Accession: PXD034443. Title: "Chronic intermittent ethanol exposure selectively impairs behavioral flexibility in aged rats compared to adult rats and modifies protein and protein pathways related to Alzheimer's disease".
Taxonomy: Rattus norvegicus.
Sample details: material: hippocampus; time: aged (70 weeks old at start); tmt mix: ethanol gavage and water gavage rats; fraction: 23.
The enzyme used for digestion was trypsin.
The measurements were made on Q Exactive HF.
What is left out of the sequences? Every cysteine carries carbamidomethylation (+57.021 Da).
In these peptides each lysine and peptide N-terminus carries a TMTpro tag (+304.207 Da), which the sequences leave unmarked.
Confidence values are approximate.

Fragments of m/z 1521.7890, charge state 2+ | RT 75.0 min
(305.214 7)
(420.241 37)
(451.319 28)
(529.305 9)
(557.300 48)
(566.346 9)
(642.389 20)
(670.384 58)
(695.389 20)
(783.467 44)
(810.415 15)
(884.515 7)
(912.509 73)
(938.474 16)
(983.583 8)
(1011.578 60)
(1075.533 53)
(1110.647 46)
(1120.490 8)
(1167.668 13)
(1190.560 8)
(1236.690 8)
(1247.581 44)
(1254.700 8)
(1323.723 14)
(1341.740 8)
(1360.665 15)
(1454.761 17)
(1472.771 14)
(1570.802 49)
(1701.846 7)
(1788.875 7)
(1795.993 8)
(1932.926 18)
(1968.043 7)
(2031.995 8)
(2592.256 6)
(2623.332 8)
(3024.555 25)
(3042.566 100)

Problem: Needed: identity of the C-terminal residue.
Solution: Lysine (K).

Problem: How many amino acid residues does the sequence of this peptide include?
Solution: The peptide is 22 residues long.

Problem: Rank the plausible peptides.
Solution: DHIIEVVGSSMPLIGDHQDEDK (99%)

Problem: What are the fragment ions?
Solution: {"y1+": 451.32, "y2+": 566.35, "y3+": 695.39, "y4+": 810.42, "y5+": 938.47, "y6+": 1075.53, "y7+": 1190.56, "y8+": 1247.58, "y9+": 1360.67, "y11+": 1570.80, "y12+": 1701.85, "y13+": 1788.88, "y15+": 1932.93, "y16+": 2032.00, "y21+": 2623.33, "b1+": 420.24, "b2+": 557.30, "b3+": 670.38, "b4+": 783.47, "b5+": 912.51, "b6+": 1011.58, "b7+": 1110.65, "b8+": 1167.67, "b9+": 1254.70, "b10+": 1341.74, "b11+": 1472.77, "b14+": 1795.99, "b16+": 1968.04, "b21+": 2592.26, "b9-H2O+": 1236.69, "b10-H2O+": 1323.72, "b11-H2O+": 1454.76, "a2+": 529.31, "a3+": 642.39, "a5+": 884.52, "a6+": 983.58, "precursor+": 3042.57, "tag ion": 305.21}

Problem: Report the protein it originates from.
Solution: Synapsin-1 (Syn1, P09951), residues 382 to 403.

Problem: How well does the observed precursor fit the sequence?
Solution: That is an error of +0.3 ppm, since the calculated m/z is 1521.7885.